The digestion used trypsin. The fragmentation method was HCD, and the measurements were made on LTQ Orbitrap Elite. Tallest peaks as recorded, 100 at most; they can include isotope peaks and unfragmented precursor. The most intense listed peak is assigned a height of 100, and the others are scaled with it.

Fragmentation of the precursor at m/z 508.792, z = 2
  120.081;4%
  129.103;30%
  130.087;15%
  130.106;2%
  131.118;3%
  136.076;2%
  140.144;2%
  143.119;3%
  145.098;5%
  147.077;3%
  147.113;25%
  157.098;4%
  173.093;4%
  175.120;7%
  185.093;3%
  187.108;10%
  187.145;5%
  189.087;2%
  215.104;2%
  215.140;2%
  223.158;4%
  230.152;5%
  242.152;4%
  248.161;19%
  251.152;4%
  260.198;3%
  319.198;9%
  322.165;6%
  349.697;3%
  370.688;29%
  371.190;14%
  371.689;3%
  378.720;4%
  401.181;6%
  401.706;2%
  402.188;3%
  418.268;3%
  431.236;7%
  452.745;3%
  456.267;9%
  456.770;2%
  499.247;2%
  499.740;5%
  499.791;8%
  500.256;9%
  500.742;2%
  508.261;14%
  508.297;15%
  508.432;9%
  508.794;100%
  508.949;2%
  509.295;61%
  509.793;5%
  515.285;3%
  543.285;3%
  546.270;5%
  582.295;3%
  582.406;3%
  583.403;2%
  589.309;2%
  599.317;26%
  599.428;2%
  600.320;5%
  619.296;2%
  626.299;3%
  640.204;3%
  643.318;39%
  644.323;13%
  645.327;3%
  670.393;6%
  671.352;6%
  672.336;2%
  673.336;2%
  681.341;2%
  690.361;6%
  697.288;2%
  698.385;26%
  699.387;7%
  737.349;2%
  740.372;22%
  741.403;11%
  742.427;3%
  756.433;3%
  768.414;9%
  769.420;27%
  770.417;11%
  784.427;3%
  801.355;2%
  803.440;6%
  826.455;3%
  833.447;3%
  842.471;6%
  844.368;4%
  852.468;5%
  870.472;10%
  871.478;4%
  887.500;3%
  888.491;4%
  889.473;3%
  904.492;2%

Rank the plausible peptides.
REDVVVATK
ID confidence: firm, 99%
Not ruled out: nothing close

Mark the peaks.
129.103 [y1-H2O]; 130.087 [y1-NH3]; 130.106 [y1-H2O 13C]; 147.113 [y1]; 230.152 [y2-H2O]; 248.161 [y2]; 319.198 [y3]; 349.697 [b6^2]; 401.181 [b3]; 402.188 [b3 13C]; 418.268 [y4]; 499.791 [p-H2O^2]; 500.256 [b4]; 508.794 [p^2]; 509.295 [p^2 13C]; 509.793 [p^2 13C2]; 582.295 [b5-NH3]; 599.317 [b5]; 600.320 [b5 13C]; 670.393 [a6]; 698.385 [b6]; 699.387 [b6 13C]; 769.420 [b7]; 770.417 [b7 13C]; 842.471 [y8-H2O]; 852.468 [b8-H2O]; 870.472 [b8]; 871.478 [b8 13C]

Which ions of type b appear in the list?
b3, b4, b5, b6, b7 and b8.

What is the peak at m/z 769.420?
For m/z 769.420, the assignment is b7: the first 7 residues (REDVVVA), charge 1+.